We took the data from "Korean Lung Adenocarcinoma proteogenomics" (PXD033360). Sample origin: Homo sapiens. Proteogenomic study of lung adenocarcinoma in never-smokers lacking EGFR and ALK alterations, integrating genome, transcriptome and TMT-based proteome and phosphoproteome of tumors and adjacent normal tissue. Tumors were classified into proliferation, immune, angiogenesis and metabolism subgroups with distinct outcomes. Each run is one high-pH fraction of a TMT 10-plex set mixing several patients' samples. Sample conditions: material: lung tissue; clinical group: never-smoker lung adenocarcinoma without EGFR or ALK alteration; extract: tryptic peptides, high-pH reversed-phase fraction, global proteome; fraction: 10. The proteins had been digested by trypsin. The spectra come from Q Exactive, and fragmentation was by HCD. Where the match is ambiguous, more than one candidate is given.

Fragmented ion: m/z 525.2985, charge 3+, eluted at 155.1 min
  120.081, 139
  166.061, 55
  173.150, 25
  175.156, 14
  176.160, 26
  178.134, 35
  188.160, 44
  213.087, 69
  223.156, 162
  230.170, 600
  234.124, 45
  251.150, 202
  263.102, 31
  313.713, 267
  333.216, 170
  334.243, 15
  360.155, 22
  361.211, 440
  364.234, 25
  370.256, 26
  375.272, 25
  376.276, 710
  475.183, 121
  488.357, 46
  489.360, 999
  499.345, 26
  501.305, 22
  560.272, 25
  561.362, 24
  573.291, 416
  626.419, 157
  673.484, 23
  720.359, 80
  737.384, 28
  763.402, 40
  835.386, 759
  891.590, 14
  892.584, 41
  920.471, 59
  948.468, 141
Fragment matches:
120.081 immonium F
213.087 int(PD)
223.156 int(LH-28)
230.170 whole tag
251.150 int(LH)
263.102 int(DF)
313.713 y3^2
333.216 a1
360.155 int(PDF)
361.211 b1
364.234 int(LHL)
370.256 y4^2
376.276 y1
475.183 int(PDFD)
489.360 y2
501.305 y6^2
573.291 b3
626.419 y3
720.359 b4
835.386 b5
920.471 a6
948.468 b6
Shortlist: {"(+229.16)-MPDFDLHLK(+229.16)": "99%"}
Molecular formula: C67[13C]8H118N14[15N]2O18S
Precursor mass error: -0.2 ppm
Backbone bonds with an ion: 7 of 8
Taxon: Homo sapiens